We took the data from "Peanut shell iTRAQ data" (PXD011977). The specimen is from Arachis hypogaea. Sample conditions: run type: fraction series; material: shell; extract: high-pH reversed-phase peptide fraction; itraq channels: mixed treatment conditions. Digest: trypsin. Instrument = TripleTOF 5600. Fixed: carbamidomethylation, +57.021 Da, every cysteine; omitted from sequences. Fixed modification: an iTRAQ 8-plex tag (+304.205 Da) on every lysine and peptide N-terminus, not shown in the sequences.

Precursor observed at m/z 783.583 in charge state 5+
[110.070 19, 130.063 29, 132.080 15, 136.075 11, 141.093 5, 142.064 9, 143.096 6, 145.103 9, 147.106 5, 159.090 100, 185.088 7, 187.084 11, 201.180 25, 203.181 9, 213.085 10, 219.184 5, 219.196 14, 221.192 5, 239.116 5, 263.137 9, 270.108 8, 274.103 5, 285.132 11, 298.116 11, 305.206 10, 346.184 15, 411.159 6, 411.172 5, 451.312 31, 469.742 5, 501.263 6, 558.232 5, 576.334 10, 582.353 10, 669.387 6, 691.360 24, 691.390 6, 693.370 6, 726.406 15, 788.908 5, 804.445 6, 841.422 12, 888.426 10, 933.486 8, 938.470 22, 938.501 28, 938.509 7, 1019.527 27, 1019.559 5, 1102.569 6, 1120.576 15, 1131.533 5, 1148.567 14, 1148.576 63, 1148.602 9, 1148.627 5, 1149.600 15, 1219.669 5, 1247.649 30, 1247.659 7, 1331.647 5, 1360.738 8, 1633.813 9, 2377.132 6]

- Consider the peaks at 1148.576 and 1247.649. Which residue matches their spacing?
  The gap amounts to 99.073; the matching residue is valine (V) at residue mass 99.068.

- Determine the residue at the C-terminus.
  Lysine, written K.

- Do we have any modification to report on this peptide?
  Negative.

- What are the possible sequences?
  * RDDLTNEVLTDGWFHTGDVGEWQPDGSMK [confident]

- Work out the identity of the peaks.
  - imm. H, 110.070
- imm. W, 159.090
- internal PD, 213.085
- internal PDG, 270.108
- internal TDG, 274.103
- internal FH, 285.132
- b3++, 346.184
- internal HTGD, 411.159
- y1, 451.312
- y6++, 469.742
- b6-H2O++, 501.263
- b2, 576.334
- y2, 582.353
- y3, 669.387
- b3, 691.360
- y4, 726.406
- b11++, 788.908
- b4, 804.445
- y5, 841.422
- y6, 938.501
- b6, 1019.527
- a7, 1120.576
- b17++, 1131.533
- b7, 1148.576
- b8, 1247.649
- b21++, 1331.647
- b9, 1360.738
- b12, 1633.813
- b18, 2377.132

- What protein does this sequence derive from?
  Long-chain-fatty-acid--CoA ligase (Ahy_A05g024709, A0A445D6G5), residues 496 to 524; it is shared, with other genes numbering 2.